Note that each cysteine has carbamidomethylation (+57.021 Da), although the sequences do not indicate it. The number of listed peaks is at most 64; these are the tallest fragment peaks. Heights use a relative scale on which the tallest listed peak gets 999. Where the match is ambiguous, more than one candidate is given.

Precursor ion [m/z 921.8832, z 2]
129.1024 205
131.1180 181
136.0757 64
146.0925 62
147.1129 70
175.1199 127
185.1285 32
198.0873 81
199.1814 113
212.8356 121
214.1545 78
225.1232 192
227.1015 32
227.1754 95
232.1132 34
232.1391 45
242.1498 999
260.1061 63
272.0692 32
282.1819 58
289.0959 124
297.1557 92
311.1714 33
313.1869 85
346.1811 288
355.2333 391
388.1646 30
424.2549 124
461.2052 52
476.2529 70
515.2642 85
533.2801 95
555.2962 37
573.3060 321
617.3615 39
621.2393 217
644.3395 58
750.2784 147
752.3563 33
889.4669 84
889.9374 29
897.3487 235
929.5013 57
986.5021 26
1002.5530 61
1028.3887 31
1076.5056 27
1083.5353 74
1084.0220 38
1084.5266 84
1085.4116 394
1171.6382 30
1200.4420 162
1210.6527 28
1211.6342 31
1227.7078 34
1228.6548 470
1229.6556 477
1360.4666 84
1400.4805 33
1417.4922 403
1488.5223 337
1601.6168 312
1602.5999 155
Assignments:
175.1199 → y1 +R
232.1391 → y2 +G
346.1811 → y3 +N
461.2052 → y4 +D
621.2393 → y5 +C
750.2784 → y6 +E
897.3487 → y7 +F
1028.3887 → y8 +M
1085.4116 → y9 +G
1200.4420 → y10 +D
1360.4666 → y11 +C
1417.4922 → y12 +G
1488.5223 → y13 +A
1601.6168 → y14 +L
242.1498 → b2 +IQ
355.2333 → b3 +L
1400.4805 → y12-NH3
225.1232 → b2-NH3
214.1545 → a2
185.1285 → internal LA
289.0959 → internal AGC
313.1869 → internal QLA
Leading candidate: IQLAGCDGMFECDNGR
Posterior probability: 99%
Could also be: none found
PTMs: only the fixed ones | Molecular formula: C73H115N23O27S3 | Calculated mass: 1841.7495 Da | Mass error: +1.3 ppm | Explained intensity: 55% | From protein: Uncharacterized protein (DPMN_025763, A0A9D4LS31) | Organism: Dreissena polymorpha | Neutral mass: 1841.752 Da | Stretches of unproven order: I1-Q2

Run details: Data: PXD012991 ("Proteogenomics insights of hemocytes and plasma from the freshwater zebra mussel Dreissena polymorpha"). The sample is from Dreissena polymorpha. The protease here was trypsin. Acquisition instrument: Q Exactive.